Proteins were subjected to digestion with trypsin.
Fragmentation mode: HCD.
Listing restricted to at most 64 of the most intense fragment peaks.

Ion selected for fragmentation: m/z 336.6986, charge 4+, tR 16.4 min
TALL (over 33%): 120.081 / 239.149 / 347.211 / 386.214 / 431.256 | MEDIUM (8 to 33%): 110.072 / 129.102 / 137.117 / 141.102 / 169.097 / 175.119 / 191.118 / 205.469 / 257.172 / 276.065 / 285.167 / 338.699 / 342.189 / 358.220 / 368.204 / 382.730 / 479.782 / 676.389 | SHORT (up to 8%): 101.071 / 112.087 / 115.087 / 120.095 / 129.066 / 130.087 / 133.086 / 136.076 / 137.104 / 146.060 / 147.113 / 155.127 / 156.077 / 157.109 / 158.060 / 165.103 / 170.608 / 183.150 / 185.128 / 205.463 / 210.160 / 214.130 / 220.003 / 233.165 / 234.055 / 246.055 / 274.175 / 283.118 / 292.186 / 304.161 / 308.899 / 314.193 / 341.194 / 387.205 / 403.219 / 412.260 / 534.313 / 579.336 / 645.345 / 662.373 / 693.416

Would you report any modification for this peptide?
Nope.

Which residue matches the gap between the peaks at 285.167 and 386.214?
With a residue mass of 101.048, threonine (T) matches the gap of 101.047.

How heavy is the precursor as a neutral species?
Subtract 1.00728 from the m/z and multiply the result by 4: 1342.765 Da.

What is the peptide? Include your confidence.
RGATPPAPPRAPR, 0.99

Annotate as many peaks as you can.
* 101.071 = int(GA-28)
* 112.087 = immonium R-17
* 129.066 = int(GA)
* 141.102 = int(PA-28)
* 157.109 = y1-18
* 169.097 = int(PA)
* 175.119 = y1
* 214.130 = b2
* 257.172 = a3
* 285.167 = b3
* 338.699 = y6-17^2
* 347.211 = y6^2
* 358.220 = a4
* 368.204 = b4-18
* 382.730 = y7^2
* 386.214 = b4
* 431.256 = y8^2
* 479.782 = y9^2
* 579.336 = y5-17
* 676.389 = y6-17
* 693.416 = y6

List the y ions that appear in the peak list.
y1, y6, y7, y8 and y9.